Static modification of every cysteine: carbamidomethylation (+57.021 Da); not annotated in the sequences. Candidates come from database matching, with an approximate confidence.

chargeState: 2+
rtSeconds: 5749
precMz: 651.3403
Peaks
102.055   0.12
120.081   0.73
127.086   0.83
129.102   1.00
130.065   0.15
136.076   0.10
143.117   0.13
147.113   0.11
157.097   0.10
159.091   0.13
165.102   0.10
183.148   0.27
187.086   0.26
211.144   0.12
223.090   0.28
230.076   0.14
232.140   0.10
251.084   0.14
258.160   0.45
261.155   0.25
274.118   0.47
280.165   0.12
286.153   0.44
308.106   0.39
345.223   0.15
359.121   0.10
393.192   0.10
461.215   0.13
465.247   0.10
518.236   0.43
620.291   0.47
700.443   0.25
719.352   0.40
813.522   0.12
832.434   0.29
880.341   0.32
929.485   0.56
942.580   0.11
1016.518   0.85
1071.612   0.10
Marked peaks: 147.113 [y1 +K] | 261.155 [y3 +GG] | 620.291 [y6 +TEE] | 719.352 [y7 +V] | 832.434 [y8 +L] | 929.485 [y9 +P] | 465.247 [y9^2+] | 1016.518 [y10 +S] | 286.153 [b2 +VW] | 129.102 [y1-H2O] | 258.160 [a2] | 102.055 [immonium E] | 159.091 [immonium W]
Interpretation: VWSPLVTEEGGK 99%
Formula: C59H92N14O19
Calculated mass: 1300.6663 Da
Matched intensity: 45%
Precursor neutral mass: 1300.666 Da
Order taken from the database: V1-W2, T7-E9

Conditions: The study covers Macaca mulatta and Rattus norvegicus. Sample conditions: material: dorsolateral prefrontal cortex; time: 7 years of age; age group: young; extract: heat-stable fraction, total lysate (unenriched). Proteolysis: trypsin. Spectra were acquired on Q Exactive.